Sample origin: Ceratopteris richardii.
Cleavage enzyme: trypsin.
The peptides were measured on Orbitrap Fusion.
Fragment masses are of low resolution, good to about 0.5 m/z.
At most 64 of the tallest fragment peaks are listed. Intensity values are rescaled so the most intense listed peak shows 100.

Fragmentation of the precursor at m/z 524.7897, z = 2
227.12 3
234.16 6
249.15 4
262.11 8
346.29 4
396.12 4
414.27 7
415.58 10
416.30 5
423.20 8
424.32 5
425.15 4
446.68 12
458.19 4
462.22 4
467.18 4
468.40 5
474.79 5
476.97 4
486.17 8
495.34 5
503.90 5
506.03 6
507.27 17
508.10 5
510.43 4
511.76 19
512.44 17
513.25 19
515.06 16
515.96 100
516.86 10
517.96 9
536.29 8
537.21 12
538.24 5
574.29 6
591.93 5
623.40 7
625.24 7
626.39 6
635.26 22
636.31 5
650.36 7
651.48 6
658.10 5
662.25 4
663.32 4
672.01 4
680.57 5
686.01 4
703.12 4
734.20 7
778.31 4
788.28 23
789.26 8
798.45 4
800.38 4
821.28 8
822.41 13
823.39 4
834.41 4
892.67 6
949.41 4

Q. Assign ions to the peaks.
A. b5-H2O = 396.12 | b5 = 414.27 | y3 = 423.20 | y8^2 = 446.68 | b6-H2O = 495.34 | b6 = 513.25 | precursor-H2O^2 = 515.96 | y4 = 536.29 | y5 = 635.26 | y5+i = 636.31 | y7 = 821.28 | y9 = 949.41

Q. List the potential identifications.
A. VGASVVLM(+15.99)EK (firm, 99%)

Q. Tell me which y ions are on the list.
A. y3, y4, y5, y7, y8 and y9.

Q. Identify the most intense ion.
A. m/z 515.96 is identified as precursor-H2O^2, representing the whole peptide after loss of water.